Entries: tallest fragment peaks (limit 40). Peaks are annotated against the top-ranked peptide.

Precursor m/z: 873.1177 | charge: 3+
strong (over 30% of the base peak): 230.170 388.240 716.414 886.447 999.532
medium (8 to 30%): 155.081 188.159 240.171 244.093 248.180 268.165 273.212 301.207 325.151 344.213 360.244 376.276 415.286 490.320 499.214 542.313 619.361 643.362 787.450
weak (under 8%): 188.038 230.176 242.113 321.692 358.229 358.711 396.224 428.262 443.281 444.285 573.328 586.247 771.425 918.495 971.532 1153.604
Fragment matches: cleaved tag at 230.170; b7 at 886.447; y4 at 716.414; b2 at 388.240; b8 at 999.532; y1 at 376.276; y2 at 490.320; y5 at 787.450; internal PG at 155.081; b1 at 301.207; b4 at 542.313; a1 at 273.212; b5 at 643.362; a2 at 360.244; y3 at 619.361; internal PGTQD at 499.214; internal LPG at 268.165; internal QD at 244.093; internal PGIQ at 396.224; y4²⁺ at 358.711; y6 at 918.495; internal SPG at 242.113; b6 at 771.425; a8 at 971.532; b10 at 1153.604
Proposed peptide: [+229.1629]-ASPGTQDLPGIQTGM[+15.9949]MAPENK[+229.1629] (fairly confident, 95%) / [+229.1629]-ASPGTQDLPGIQTGMM[+15.9949]APENK[+229.1629] (doubtful, 5%)
The peaks do not settle the modification site.
Chemical formula: C105[13C]8H187N27[15N]2O37S2
Theoretical neutral mass: 2616.3293 Da
Precursor mass error: +0.7 ppm
Share of listed intensity explained: 82%
Observed mass: 2616.331 Da

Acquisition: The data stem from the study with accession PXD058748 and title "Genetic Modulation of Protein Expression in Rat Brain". The sample was sourced from Rattus norvegicus. Experimental condition: material: whole brain. The proteins had been digested by trypsin. The instrument in this experiment was Orbitrap Fusion; ions were fragmented by HCD.